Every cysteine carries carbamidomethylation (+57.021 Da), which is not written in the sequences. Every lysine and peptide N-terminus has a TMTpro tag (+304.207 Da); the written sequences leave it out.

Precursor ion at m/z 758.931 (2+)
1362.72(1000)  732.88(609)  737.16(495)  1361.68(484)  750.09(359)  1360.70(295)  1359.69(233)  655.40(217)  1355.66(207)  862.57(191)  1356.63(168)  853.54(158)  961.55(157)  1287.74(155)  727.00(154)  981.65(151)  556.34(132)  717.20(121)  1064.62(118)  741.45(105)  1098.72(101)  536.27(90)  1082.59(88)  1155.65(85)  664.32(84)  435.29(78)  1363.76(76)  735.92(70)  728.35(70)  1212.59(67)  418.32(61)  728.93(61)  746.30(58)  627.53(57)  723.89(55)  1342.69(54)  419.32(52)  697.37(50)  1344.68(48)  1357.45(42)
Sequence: GGHVVVQTPYR, probability 0.99
Monoisotopic mass: 1515.8483 Da; Explained intensity: 33%; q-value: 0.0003; Organism: Mus musculus
Assignments: b2 419.32 | y3 435.29 | y4 536.27 | b3 556.34 | a4 627.53 | b4 655.40 | y5 664.32 | y6-17 746.30 | p-18^2 750.09 | b6 853.54 | y7 862.57 | y8 961.55 | b7 981.65 | b8-18 1064.62 | b8 1082.59 | y9 1098.72 | y10 1155.65 | b10 1342.69

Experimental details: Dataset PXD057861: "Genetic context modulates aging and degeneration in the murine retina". The sample material stems from Mus musculus. Recorded for this sample: material: retina; mixed conditions: nine mouse strains at 4, 12 and 18 months, both sexes, plus pooled carrier channel. The proteins had been digested by trypsin. Note that the data were acquired on Orbitrap Eclipse with CID fragmentation. MS2 resolution: low (0.5 m/z tolerance).